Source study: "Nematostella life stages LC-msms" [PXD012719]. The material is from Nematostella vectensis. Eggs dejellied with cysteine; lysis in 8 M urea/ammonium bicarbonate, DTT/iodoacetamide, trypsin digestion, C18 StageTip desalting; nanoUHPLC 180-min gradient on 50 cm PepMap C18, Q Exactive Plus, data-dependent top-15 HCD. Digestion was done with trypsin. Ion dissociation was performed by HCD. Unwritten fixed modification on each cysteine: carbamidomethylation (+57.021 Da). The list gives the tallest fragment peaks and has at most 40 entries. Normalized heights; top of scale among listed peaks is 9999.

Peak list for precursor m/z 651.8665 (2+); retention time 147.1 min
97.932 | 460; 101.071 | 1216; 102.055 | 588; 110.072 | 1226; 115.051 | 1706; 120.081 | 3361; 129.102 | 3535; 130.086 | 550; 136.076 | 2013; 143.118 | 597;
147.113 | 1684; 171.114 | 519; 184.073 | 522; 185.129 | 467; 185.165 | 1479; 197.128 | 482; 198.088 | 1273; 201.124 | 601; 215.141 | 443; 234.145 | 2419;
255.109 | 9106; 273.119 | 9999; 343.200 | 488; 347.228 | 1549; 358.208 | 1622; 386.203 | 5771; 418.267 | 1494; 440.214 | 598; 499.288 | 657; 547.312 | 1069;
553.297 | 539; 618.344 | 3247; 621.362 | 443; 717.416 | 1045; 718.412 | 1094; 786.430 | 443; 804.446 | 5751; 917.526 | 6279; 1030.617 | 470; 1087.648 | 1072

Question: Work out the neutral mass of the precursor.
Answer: 1301.718 Da [(m/z − 1.00728) × 2].

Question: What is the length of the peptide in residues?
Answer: The peptide has 13 residues.

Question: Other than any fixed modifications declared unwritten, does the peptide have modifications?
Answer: Yes, this peptide carries carbamylation on the N-terminus.

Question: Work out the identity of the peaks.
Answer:
immonium E: 102.055
b1: 115.051
y1-H2O: 129.102
y1-NH3: 130.086
internal-GI-CO: 143.118
y1: 147.113
internal-GI: 171.114
internal-AL: 185.129
b2-H2O: 198.088
internal-LS: 201.124
y2: 234.145
b3-H2O: 255.109
b3: 273.119
y3: 347.228
a4: 358.208
b4: 386.203
y4: 418.267
b5: 499.288
y5: 547.312
y6: 618.344
y7: 717.416
y8-H2O: 786.430
y8: 804.446
y9: 917.526
y10: 1030.617
y11: 1087.648

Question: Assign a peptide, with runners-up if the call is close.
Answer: [Carbamyl]-ATGILSVAEALSK
Estimated probability: 90%

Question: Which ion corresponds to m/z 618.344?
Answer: m/z 618.344 is assigned as y6, that is, the last 6 residues (AEALSK), charge 1+.

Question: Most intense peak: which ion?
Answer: The peak at m/z 273.119 belongs to b3, i.e. the first 3 residues (ATG), charge 1+.